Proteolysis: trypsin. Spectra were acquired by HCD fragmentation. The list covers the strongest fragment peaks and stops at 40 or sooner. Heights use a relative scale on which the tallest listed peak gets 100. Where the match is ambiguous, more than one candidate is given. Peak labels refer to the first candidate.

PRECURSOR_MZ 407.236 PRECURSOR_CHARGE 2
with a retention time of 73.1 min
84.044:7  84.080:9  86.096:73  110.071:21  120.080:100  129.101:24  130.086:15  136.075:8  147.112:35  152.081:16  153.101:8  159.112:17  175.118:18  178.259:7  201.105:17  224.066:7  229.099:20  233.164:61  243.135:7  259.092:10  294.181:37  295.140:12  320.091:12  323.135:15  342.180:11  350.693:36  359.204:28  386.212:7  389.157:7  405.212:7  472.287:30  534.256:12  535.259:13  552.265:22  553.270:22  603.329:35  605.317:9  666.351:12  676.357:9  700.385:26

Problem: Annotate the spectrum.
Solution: 175.12: y1 +R; 359.20: y3 +PS; 472.29: y4 +L; 603.33: y5 +M; 700.39: y6 +P; 350.69: y6++; 342.18: b3 +IPM; 86.10: imm. L/I

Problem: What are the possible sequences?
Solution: IPMLPSR
How sure: high, 98%

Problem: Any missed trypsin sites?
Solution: No missed sites.

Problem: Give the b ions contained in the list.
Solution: b3.

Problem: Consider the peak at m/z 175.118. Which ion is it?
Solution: The m/z 175.118 peak is y1, meaning the last residue (R), charge 1+.